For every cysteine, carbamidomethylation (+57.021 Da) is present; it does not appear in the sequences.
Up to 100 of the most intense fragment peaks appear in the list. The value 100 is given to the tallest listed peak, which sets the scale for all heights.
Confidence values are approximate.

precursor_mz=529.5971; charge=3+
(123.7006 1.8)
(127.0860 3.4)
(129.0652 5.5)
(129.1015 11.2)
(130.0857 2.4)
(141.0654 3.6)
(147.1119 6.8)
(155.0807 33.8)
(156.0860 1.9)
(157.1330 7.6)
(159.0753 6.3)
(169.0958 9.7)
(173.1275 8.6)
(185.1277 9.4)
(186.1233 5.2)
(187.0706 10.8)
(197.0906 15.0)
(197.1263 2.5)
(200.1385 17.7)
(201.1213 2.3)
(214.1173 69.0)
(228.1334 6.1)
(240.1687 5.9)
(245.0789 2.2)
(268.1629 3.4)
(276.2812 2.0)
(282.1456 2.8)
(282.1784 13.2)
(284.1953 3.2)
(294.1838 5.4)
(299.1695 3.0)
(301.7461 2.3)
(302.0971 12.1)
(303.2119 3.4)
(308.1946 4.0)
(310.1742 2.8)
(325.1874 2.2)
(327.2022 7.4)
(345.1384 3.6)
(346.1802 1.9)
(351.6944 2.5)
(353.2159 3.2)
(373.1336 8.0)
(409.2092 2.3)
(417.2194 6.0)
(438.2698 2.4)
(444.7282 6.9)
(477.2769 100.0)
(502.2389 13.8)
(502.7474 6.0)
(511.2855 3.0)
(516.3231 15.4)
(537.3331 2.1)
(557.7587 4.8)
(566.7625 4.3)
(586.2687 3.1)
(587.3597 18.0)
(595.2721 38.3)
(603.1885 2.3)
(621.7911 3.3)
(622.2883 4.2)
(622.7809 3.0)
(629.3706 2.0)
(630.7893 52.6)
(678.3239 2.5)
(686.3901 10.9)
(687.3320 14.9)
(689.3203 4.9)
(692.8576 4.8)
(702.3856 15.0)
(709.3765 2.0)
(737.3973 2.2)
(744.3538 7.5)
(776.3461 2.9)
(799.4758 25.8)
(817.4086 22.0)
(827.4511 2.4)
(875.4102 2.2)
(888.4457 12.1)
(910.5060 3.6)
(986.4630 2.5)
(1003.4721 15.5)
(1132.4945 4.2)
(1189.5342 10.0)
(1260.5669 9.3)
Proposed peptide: VNIAGEDADDAGGVRK (confidence 0.99)
PTMs: none
Chemical formula: C64H107N21O26
Monoisotopic mass: 1585.7696 Da
Mass error: -0.1 ppm
What each peak is: b2 at 214.1173, y13 2+ at 630.7893, y12 2+ at 595.2721, y8 at 817.4086, y6 at 587.3597, internal NI-CO at 200.1385, y10 at 1003.4721, y5 at 516.3231, b2-NH3 at 197.0906, y7 at 702.3856, y14 2+ at 687.3320, y10 2+ at 502.2389, y9 at 888.4457, internal GED at 302.0971, y1-H2O at 129.1015, internal GE at 187.0706, y12 at 1189.5342, internal IA at 185.1277, y13 at 1260.5669, internal AGED at 373.1336, internal IA-CO at 157.1330, y15 2+ at 744.3538, b3 at 327.2022, y9 2+ at 444.7282, y1 at 147.1119, internal GE-CO at 159.0753, internal NI at 228.1334, internal AG at 129.0652, y6 2+ at 294.1838, a2 at 186.1233, y11-H2O 2+ at 557.7587, y11 2+ at 566.7625, y13-H2O 2+ iso1 at 622.2883, y2 at 303.2119, y13-H2O 2+ at 621.7911, y12-H2O 2+ at 586.2687, internal NIA at 299.1695, b3-NH3 at 310.1742, y7 2+ at 351.6944, y14-H2O 2+ at 678.3239, y1-NH3 at 130.0857, y8 2+ at 409.2092

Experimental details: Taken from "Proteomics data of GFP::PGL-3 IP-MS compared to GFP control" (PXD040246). Species of origin: Caenorhabditis elegans. Experimental condition: material: embryos; treatment: heat stress (26 °C); extract: GFP-Trap immunoprecipitation. Digestion protease: trypsin. The instrument was Orbitrap Exploris 480, and the fragmentation method was HCD.